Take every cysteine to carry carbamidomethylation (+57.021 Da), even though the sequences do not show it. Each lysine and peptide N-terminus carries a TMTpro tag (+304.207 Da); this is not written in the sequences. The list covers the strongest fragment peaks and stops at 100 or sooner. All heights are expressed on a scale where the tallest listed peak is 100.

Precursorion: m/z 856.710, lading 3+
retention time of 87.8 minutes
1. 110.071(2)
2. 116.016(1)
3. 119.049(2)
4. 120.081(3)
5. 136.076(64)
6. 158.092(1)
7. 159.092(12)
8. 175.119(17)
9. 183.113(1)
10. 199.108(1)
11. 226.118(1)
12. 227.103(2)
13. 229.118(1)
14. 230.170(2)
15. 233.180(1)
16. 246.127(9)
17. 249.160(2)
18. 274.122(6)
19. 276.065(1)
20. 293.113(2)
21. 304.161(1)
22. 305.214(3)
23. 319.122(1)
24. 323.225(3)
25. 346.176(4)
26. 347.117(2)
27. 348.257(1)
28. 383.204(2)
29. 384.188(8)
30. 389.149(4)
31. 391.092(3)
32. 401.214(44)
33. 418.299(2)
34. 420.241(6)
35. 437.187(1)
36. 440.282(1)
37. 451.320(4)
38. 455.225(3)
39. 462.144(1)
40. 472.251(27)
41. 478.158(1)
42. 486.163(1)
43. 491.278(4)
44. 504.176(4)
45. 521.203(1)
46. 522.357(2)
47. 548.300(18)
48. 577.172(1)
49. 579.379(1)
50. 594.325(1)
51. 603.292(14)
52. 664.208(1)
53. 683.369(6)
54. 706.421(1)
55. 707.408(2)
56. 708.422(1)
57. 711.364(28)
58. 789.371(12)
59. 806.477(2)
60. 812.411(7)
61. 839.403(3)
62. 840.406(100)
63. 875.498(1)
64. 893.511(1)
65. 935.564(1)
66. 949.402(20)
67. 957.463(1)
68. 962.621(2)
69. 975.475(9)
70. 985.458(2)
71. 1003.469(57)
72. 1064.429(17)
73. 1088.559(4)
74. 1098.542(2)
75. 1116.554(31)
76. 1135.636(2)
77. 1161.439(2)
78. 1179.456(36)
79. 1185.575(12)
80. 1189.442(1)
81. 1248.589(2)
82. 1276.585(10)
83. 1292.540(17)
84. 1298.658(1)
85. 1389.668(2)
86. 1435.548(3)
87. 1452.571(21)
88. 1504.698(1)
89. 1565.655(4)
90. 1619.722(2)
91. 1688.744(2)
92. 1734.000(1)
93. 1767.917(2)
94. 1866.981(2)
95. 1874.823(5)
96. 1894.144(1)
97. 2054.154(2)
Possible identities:
#1 DAGYEYLCIDDCWMAPER | very high, 99%
Modified residues: only the fixed ones; Elemental formula: C105[13C]7H163N25[15N]2O36S3; Theoretical neutral mass: 2567.1092 Da; Intensity explained: 89%; Bond coverage: 17 of 17; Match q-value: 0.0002
Interpreted peaks: Imm-Y at 136.076, y(1)-NH3 at 158.092, Imm-W at 159.092, y(1) at 175.119, int PE-CO at 199.108, int PE at 227.103, int ID at 229.118, int LC-CO at 246.127, int LC at 274.122, int DC at 276.065, int YE at 293.113, y(2) at 304.161, cleaved tag at 305.214, int CW-CO at 319.122, int CW at 347.117, y(3)-H2O at 383.204, y(3)-NH3 at 384.188, int CID at 389.149, int DDC at 391.092, y(3) at 401.214, b(1) at 420.241, int YLC at 437.187, y(4)-NH3 at 455.225, int DCW at 462.144, y(4) at 472.251, int CWM at 478.158, b(2) at 491.278, int CIDD at 504.176, b(3) at 548.300, int DDCW at 577.172, y(5) at 603.292, a(4) at 683.369, b(4) at 711.364, y(6) at 789.371, a(5) at 812.411, b(5) at 840.406, y(7) at 949.402, a(6) at 975.475, b(6)-H2O at 985.458, b(6) at 1003.469, y(8) at 1064.429, a(7) at 1088.559, b(7)-H2O at 1098.542, b(7) at 1116.554, y(9)-H2O at 1161.439, y(9) at 1179.456, a(8) at 1248.589, b(8) at 1276.585, y(10) at 1292.540, b(9) at 1389.668, y(11)-NH3 at 1435.548, y(11) at 1452.571, b(10) at 1504.698, y(12) at 1565.655, b(11) at 1619.722

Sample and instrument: Species: Rattus norvegicus. Sample details: material: hippocampus; time: aged (70 weeks old at start); tmt mix: ethanol gavage and water gavage rats; fraction: 14. The sample was digested using trypsin. Spectra were acquired on Q Exactive HF.